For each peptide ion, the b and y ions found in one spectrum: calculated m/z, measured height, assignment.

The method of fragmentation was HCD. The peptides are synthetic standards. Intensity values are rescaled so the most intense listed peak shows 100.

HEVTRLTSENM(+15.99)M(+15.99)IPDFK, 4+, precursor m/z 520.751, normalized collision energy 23
147.113 = 7 <y1>
253.634 = 8 <y4(2+)>
267.109 = 2 <b2>
294.181 = 34 <y2>
368.709 = 28 <b6(2+)>
383.694 = 1 <y6(2+)>
389.863 = 4 <b10(3+)>
409.208 = 5 <y3>
438.875 = 38 <b11(3+)>
457.212 = 6 <y7(2+)>
487.887 = 27 <b12(3+)>
506.261 = 100 <y4>
527.270 = 12 <b9(2+)>
584.291 = 50 <b10(2+)>
619.345 = 16 <y5>
731.327 = 35 <b12(2+)>
766.380 = 14 <y6>
787.869 = 5 <b13(2+)>

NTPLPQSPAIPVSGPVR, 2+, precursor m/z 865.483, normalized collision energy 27
175.119 = 2 <y1>
216.098 = 10 <b2>
313.151 = 17 <b3>
371.240 = 1 <y3>
426.235 = 11 <b4>
428.262 = 2 <y4>
496.798 = 1 <y10(2+)>
515.294 = 3 <y5>
523.287 = 6 <b5>
540.314 = 1 <y11(2+)>
604.343 = 1 <y12(2+)>
614.362 = 1 <y6>
651.346 = 1 <b6>
652.870 = 100 <y13(2+)>
709.412 = 4 <y14(2+)>
711.415 = 37 <y7>
738.378 = 3 <b7>
757.938 = 61 <y15(2+)>
808.462 = 6 <y16(2+)>
824.499 = 2 <y8>
895.536 = 1 <y9>
906.468 = 1 <b9>
992.589 = 30 <y10>
1019.552 = 4 <b10>
1079.621 = 16 <y11>
1207.679 = 3 <y12>
1215.673 = 1 <b12>
1304.732 = 53 <y13>
1417.816 = 2 <y14>
1514.869 = 4 <y15>

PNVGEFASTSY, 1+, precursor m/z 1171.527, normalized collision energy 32
182.081 = 2 <y1>
212.103 = 100 <b2>
269.113 = 8 <y2>
311.171 = 61 <b3>
368.193 = 20 <b4>
370.161 = 3 <y3>
457.193 = 3 <y4>
497.235 = 50 <b5>
528.230 = 3 <y5>
644.304 = 24 <b6>
675.298 = 2 <y6>
715.341 = 14 <b7>
802.373 = 6 <b8>
861.362 = 1 <y8>
903.421 = 1 <b9>
960.431 = 1 <y9>
990.453 = 1 <b10>
1074.474 = 1 <y10>

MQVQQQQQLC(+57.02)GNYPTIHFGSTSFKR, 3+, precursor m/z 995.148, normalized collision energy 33
175.119 = 33 <y1>
260.106 = 100 <b2>
303.214 = 4 <y2>
359.175 = 31 <b3>
487.233 = 9 <b4>
533.775 = 16 <y9(2+)>
537.314 = 5 <y4>
590.317 = 6 <y10(2+)>
615.292 = 9 <b5>
638.362 = 4 <y5>
689.367 = 23 <y12(2+)>
725.394 = 7 <y6>
770.899 = 6 <y13(2+)>
782.416 = 43 <y7>
856.431 = 6 <y15(2+)>
871.409 = 4 <b7>
929.484 = 48 <y8>
936.446 = 8 <y16(2+)>
992.989 = 10 <y17(2+)>
1066.543 = 55 <y9>
1112.552 = 8 <b9>
1179.627 = 7 <y10>
1280.675 = 8 <y11>
1377.727 = 43 <y12>
1540.791 = 5 <y13>
1654.834 = 4 <y14>

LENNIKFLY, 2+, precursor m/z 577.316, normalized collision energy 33
182.081 = 100 <y1>
243.134 = 74 <b2>
295.165 = 23 <y2>
357.177 = 10 <b3>
399.231 = 2 <y6(2+)>
430.237 = 4 <b7(2+)>
442.234 = 5 <y3>
471.220 = 33 <b4>
570.329 = 53 <y4>
584.304 = 29 <b5>
683.413 = 12 <y5>
712.399 = 11 <b6>
797.456 = 9 <y6>
859.467 = 62 <b7>
911.499 = 26 <y7>
972.551 = 18 <b8>
1040.541 = 9 <y8>

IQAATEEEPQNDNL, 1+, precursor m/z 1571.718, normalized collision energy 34
242.150 = 15 <b2>
246.145 = 5 <y2>
313.187 = 21 <b3>
384.224 = 6 <b4>
475.215 = 8 <y4>
603.273 = 7 <y5>
614.314 = 4 <b6>
700.326 = 100 <y6>
743.357 = 5 <b7>
829.369 = 3 <y7>

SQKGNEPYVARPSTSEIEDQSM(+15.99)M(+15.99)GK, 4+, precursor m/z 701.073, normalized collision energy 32
147.113 = 3 <y1>
204.134 = 7 <y2>
216.098 = 17 <b2>
293.122 = 1 <y5(2+)>
322.654 = 1 <b6(2+)>
344.193 = 3 <b3>
351.170 = 13 <y3>
357.151 = 1 <y6(2+)>
371.180 = 10 <b7(2+)>
401.214 = 4 <b4>
414.665 = 3 <y7(2+)>
452.712 = 4 <b8(2+)>
479.186 = 2 <y8(2+)>
498.205 = 10 <y4>
515.257 = 4 <b5>
535.728 = 2 <y9(2+)>
585.237 = 31 <y5>
615.815 = 7 <b11(2+)>
644.300 = 19 <b6>
707.857 = 2 <b13(2+)>
713.296 = 12 <y6>
741.353 = 2 <b7>
758.381 = 6 <b14(2+)>
801.897 = 15 <b15(2+)>
828.323 = 29 <y7>
866.418 = 100 <b16(2+)>
904.416 = 7 <b8>
905.418 = 3 <y24(3+)>
922.961 = 18 <b17(2+)>
949.435 = 1 <y17(2+)>
957.365 = 20 <y8>
987.482 = 5 <b18(2+)>
1003.484 = 2 <b9>
1044.995 = 3 <b19(2+)>
1074.521 = 1 <b10>
1230.623 = 2 <b11>

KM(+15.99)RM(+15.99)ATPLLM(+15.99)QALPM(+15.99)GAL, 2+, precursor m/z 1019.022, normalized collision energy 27
407.196 = 2 <y4>
504.249 = 100 <y5>
617.333 = 7 <y6>
650.311 = 2 <b5>
675.341 = 2 <b11(2+)>
688.370 = 2 <y7>
710.859 = 9 <b12(2+)>
751.359 = 6 <b6>
767.401 = 13 <b13(2+)>
815.927 = 2 <b14(2+)>
816.428 = 2 <y8>
917.956 = 1 <b16(2+)>
953.474 = 7 <b17(2+)>
961.496 = 4 <b8>
963.464 = 2 <y9>
1074.580 = 5 <b9>
1221.615 = 3 <b10>
1286.685 = 5 <y12>
1349.674 = 2 <b11>
1420.711 = 3 <b12>
1533.795 = 25 <b13>

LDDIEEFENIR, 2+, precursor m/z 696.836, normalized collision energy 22
175.119 = 12 <y1>
229.118 = 28 <b2>
288.203 = 7 <y2>
344.145 = 73 <b3>
402.246 = 17 <y3>
457.229 = 27 <b4>
468.725 = 2 <y7(2+)>
525.267 = 3 <y8(2+)>
531.289 = 26 <y4>
582.780 = 5 <y9(2+)>
586.272 = 19 <b5>
640.294 = 3 <y10(2+)>
678.357 = 46 <y5>
715.314 = 14 <b6>
807.400 = 59 <y6>
862.383 = 6 <b7>
936.442 = 100 <y7>
991.425 = 3 <b8>
1049.526 = 13 <y8>
1105.468 = 2 <b9>
1164.553 = 22 <y9>
1218.552 = 3 <b10>
1279.580 = 8 <y10>

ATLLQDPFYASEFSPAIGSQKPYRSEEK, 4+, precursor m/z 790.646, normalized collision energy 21
147.113 = 1 <y1>
173.092 = 11 <b2>
276.155 = 3 <y2>
286.176 = 24 <b3>
399.260 = 31 <b4>
454.727 = 1 <y7(2+)>
527.319 = 22 <b5>
530.614 = 25 <y14(3+)>
559.625 = 12 <y15(3+)>
608.648 = 9 <y16(3+)>
626.320 = 2 <y10(2+)>
642.346 = 20 <b6>
651.662 = 3 <y17(3+)>
654.831 = 11 <y11(2+)>
680.673 = 21 <y18(3+)>
704.352 = 12 <y19(3+)>
711.373 = 5 <y12(2+)>
739.398 = 4 <b7>
746.891 = 5 <y13(2+)>
758.706 = 10 <y20(3+)>
795.418 = 100 <y14(2+)>
807.729 = 2 <y21(3+)>
838.934 = 67 <y15(2+)>
840.080 = 42 <y22(3+)>
878.422 = 53 <y23(3+)>
886.467 = 27 <b8>
908.447 = 2 <y7>
912.468 = 97 <y16(2+)>
921.108 = 64 <y24(3+)>
958.803 = 37 <y25(3+)>
962.143 = 1 <b26(3+)>
976.989 = 25 <y17(2+)>
996.498 = 17 <y26(3+)>
1020.505 = 59 <y18(2+)>
1049.530 = 16 <b9>
1056.024 = 29 <y19(2+)>
1120.567 = 10 <b10>
1137.556 = 10 <y20(2+)>
1207.599 = 3 <b11>
1259.616 = 7 <y22(2+)>
1308.654 = 1 <y11>
1317.130 = 3 <y23(2+)>
1336.642 = 7 <b12>
1483.710 = 1 <b13>
1570.742 = 1 <b14>

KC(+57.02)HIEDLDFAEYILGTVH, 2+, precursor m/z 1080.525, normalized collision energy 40
156.077 = 100 <y1>
255.145 = 20 <y2>
289.133 = 5 <b2>
356.193 = 6 <y3>
413.214 = 16 <y4>
426.192 = 8 <b3>
526.298 = 10 <y5>
539.276 = 6 <b4>
579.766 = 6 <b9(2+)>
615.285 = 10 <b10(2+)>
639.382 = 4 <y6>
668.318 = 4 <b5>
679.806 = 10 <b11(2+)>
761.338 = 4 <b12(2+)>
783.345 = 6 <b6>
896.429 = 3 <b7>
1011.456 = 7 <b8>
1158.525 = 3 <b9>
1229.562 = 4 <b10>
1358.604 = 5 <b11>
1521.668 = 1 <b12>